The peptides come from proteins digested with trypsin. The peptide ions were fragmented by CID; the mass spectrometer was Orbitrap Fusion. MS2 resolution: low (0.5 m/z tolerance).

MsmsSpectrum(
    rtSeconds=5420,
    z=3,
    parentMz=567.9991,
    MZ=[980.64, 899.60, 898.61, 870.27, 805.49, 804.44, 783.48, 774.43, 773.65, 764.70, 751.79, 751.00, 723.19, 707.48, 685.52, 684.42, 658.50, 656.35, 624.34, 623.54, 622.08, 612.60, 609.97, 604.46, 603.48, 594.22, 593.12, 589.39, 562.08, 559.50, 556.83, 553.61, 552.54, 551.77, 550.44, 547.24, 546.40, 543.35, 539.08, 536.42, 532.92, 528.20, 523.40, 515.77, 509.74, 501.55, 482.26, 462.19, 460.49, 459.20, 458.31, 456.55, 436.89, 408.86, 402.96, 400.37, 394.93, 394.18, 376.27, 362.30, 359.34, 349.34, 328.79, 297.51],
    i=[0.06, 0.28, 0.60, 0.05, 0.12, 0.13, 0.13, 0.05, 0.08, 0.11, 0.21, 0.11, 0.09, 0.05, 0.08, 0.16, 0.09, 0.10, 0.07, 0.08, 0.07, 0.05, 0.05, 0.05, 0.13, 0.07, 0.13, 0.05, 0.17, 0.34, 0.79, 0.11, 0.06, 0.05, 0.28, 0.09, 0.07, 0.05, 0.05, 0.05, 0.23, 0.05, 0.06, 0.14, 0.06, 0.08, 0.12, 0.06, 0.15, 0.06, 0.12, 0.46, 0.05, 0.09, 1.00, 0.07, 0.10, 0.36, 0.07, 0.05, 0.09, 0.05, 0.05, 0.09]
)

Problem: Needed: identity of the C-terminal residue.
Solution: The residue is arginine (R).

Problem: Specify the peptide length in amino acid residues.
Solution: Number of residues: 13.

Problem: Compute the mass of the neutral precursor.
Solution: By the relation M = (m/z − 1.00728) × 3, M is 1700.975 Da.

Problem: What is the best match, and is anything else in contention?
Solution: [TMT6plex]-EVILVDPNHPAIR 99%

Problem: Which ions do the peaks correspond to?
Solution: {"y3+ or b1+": 359.34, "y7++": 402.96, "b2+": 458.31, "y8++": 460.49, "y9++": 509.74, "a3+": 543.35, "parent-H2O+++": 562.08, "b4+": 684.42, "b4+ isotope": 685.52, "y6+": 707.48, "b12++": 764.70, "b5+": 783.48, "y7+": 804.44, "b6+": 898.61, "b6+ isotope": 899.60}